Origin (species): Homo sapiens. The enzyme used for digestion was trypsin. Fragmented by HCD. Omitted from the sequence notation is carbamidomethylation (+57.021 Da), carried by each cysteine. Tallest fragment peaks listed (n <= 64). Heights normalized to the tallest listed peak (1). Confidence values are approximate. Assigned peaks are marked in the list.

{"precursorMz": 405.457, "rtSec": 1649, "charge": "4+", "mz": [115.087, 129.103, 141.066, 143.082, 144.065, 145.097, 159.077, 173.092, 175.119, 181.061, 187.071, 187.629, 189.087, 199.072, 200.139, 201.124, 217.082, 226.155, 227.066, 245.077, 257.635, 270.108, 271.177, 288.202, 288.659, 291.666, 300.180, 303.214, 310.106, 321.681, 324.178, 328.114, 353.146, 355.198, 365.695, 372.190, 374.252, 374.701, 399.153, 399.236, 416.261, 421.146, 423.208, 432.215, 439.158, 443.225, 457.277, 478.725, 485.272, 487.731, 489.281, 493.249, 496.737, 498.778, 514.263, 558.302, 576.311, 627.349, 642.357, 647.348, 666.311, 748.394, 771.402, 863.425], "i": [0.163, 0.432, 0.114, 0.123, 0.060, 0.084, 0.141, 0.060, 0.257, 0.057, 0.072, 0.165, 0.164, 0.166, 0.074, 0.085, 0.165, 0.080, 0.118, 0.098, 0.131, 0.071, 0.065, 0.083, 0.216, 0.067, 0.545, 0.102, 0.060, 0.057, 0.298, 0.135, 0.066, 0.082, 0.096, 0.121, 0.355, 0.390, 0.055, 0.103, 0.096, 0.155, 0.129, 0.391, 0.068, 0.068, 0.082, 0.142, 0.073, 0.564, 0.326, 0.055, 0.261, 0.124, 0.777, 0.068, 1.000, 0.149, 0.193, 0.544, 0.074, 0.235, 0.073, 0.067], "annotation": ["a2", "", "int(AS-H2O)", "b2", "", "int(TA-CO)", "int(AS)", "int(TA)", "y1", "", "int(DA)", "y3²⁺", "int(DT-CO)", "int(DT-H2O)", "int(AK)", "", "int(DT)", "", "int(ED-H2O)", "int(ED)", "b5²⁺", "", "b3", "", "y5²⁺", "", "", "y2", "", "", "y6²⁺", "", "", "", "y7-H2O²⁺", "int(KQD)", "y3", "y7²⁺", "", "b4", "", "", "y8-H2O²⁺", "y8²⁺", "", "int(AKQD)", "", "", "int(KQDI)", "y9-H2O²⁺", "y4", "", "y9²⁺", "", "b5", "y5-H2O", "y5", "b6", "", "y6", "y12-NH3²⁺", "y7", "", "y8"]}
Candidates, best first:
* AAKQDIEDTASDAKR - 0.99
Chemical formula: C65H111N21O27; Share of listed intensity explained: 75%; Cleavages seen: 13 of 14; From protein: DNA-binding protein RFX5 (RFX5, P48382); Position in protein: 450-464; Species: Homo sapiens; Neutral mass: 1617.799 Da; Residues the ladder does not order: none